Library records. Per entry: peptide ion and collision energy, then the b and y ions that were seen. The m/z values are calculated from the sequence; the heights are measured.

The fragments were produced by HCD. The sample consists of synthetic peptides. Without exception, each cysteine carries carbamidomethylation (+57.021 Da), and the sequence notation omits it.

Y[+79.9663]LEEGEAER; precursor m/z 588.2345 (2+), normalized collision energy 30
175.119[110] = y1
304.162[60] = y2
357.121[350] = b2
375.199[210] = y3
466.720[20] = y8²⁺
486.164[60] = b3
504.241[70] = y4
561.263[650] = y5
615.206[20] = b4
690.305[700] = y6
819.348[1000] = y7
932.432[70] = y8

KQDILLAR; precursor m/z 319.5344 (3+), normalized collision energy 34
175.119[730] = y1
180.124[20] = y3²⁺
246.156[540] = y2
257.161[80] = b2
359.240[1000] = y3
372.188[260] = b3
472.324[140] = y4
485.272[200] = b4
598.356[10] = b5

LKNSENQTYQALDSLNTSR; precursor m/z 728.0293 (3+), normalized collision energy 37
175.119[170] = y1
242.186[100] = b2
262.151[90] = y2
343.677[20] = b6²⁺
356.229[40] = b3
363.199[90] = y3
407.706[20] = b7²⁺
443.261[20] = b4
458.230[40] = b8²⁺
477.242[330] = y4
539.762[20] = b9²⁺
572.304[80] = b5
590.326[200] = y5
639.310[10] = b11²⁺
677.358[960] = y6
686.347[70] = b6
792.385[1000] = y7
814.405[80] = b7
853.423[10] = b15²⁺
905.469[500] = y8
915.453[100] = b8
976.506[530] = y9
1078.516[60] = b9
1104.564[180] = y10
1206.575[20] = b10
1267.628[60] = y11
1277.612[30] = b11
1368.675[10] = y12

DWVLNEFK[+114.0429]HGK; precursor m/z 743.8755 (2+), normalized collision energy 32
147.113[140] = y1
204.134[120] = y2
302.114[1000] = b2
341.193[170] = y3
401.182[270] = b3
543.788[110] = y8²⁺
583.331[100] = y4
593.322[110] = y9²⁺
730.399[100] = y5
859.442[200] = y6
904.420[90] = b7
973.485[450] = y7
1086.569[620] = y8
1185.637[170] = y9

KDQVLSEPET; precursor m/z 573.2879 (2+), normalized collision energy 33
120.066[410] = y1
244.129[110] = b2
249.108[80] = y2
292.674[10] = b5²⁺
336.190[10] = b6²⁺
346.161[1000] = y3
372.188[70] = b3
471.256[180] = b4
475.203[20] = y4
584.340[290] = b5
671.372[100] = b6
800.415[690] = b7
897.468[20] = b8
1026.510[110] = b9

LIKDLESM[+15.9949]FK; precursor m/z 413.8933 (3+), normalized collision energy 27
147.113[70] = y1
227.175[90] = b2
235.652[20] = b4²⁺
264.628[30] = y4²⁺
294.181[160] = y2
356.716[20] = b6²⁺
441.217[80] = y3
470.297[140] = b4
507.252[1000] = y8²⁺
528.249[580] = y4
563.794[600] = y9²⁺
583.381[80] = b5
657.291[170] = y5
712.424[10] = b6
770.375[110] = y6
885.402[430] = y7
1013.497[30] = y8

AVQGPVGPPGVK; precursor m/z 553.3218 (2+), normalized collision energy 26
147.113[40] = y1
171.113[240] = b2
299.171[240] = b3
303.203[20] = y3
356.193[140] = b4
375.729[130] = y8²⁺
400.255[30] = y4
404.240[20] = y9²⁺
453.246[10] = b5
468.269[410] = y10²⁺
497.308[200] = y5
517.803[40] = y11²⁺
552.314[30] = b6
554.330[490] = y6
609.336[30] = b7
653.398[40] = y7
750.451[520] = y8
807.472[1000] = y9
935.531[240] = y10
959.531[20] = b11